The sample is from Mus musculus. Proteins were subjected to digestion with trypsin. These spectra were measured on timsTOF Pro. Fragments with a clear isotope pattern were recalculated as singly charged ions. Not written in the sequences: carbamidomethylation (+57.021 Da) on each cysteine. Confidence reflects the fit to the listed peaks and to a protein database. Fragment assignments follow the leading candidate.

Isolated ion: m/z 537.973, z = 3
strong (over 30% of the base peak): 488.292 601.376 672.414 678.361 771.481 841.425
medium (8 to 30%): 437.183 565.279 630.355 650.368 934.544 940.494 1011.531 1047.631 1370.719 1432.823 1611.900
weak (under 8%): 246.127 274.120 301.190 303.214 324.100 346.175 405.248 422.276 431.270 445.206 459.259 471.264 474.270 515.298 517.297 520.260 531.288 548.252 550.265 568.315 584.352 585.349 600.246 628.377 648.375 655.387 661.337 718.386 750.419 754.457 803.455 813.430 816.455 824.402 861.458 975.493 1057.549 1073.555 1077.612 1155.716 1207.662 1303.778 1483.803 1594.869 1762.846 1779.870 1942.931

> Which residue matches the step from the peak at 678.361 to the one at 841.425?
The difference is 163.064, which corresponds to tyrosine (Y), residue mass 163.063.

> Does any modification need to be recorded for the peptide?
No, none.

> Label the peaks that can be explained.
303.214,y2
431.270,y3
488.292,y4
601.376,y5
301.190,y5(2+)
672.414,y6
771.481,y7
934.544,y8
1047.631,y9
1207.662,y10
1370.719,y11
1483.803,y12
405.248,b3
565.279,b4
678.361,b5
841.425,b6
940.494,b7
1011.531,b8
471.264,y4-17
584.352,y5-17
655.387,y6-17
754.457,y7-17
459.259,y8-17(2+)
548.252,b4-17
661.337,b5-17
824.402,b6-17
650.368,a5
813.430,a6
1611.900,p
246.127,internal CI-28
274.120,internal CI
324.100,internal YC
437.183,internal LYC
550.265,internal LYCI
600.246,internal YCIY

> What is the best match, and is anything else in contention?
KLYCIYVAIGQKR, probability 99%

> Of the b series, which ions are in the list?
b3, b4, b5, b6, b7 and b8.